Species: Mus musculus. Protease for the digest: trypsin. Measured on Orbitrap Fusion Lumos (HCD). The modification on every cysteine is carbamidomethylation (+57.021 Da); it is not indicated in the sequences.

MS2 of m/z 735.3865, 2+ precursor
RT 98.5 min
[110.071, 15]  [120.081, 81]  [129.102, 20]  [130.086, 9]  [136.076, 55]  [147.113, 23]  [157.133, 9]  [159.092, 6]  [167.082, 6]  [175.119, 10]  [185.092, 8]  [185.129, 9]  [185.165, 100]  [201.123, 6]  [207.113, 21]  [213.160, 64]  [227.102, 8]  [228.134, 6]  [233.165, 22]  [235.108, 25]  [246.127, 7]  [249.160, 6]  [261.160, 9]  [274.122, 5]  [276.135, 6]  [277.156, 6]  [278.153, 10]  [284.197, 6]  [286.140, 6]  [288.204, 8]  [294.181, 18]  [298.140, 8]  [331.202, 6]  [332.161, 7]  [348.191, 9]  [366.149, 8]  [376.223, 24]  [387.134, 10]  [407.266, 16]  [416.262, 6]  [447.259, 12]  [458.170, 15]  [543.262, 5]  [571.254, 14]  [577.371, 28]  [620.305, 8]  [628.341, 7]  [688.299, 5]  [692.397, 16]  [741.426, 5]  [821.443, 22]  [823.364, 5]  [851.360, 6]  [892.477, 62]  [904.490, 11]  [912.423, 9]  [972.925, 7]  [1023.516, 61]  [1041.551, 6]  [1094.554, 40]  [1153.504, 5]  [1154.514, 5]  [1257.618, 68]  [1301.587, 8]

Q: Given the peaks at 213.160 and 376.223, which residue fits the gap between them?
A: The step is 163.063; tyrosine (Y) has residue mass 163.063 and matches it.

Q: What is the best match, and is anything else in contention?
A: VIYAMAEDGLLFK [near certain, 99%]

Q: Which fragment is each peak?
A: Imm-F 120.081 | y1-H2O 129.102 | y1-NH3 130.086 | Imm-Y 136.076 | y1 147.113 | a2 185.165 | YA-CO internal 207.113 | b2 213.160 | LF-CO internal 233.165 | YA internal 235.108 | LF internal 261.160 | AMA internal 274.122 | y2-NH3 277.156 | GLL internal 284.197 | DGL internal 286.140 | y2 294.181 | IYA internal 348.191 | YAM internal 366.149 | b3 376.223 | y3 407.266 | b4 447.259 | y5 577.371 | y11-H2O²⁺ 620.305 | y6 692.397 | y7 821.443 | y8 892.477 | y9 1023.516 | y10 1094.554 | y11 1257.618

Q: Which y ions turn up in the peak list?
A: y1, y2, y3, y5, y6, y7, y8, y9, y10 and y11.

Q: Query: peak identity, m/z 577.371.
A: The signal at m/z 577.371 corresponds to y5, namely the last 5 residues (GLLFK), charge 1+.

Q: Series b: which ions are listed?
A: b2, b3 and b4.

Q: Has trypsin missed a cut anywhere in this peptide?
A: No, none.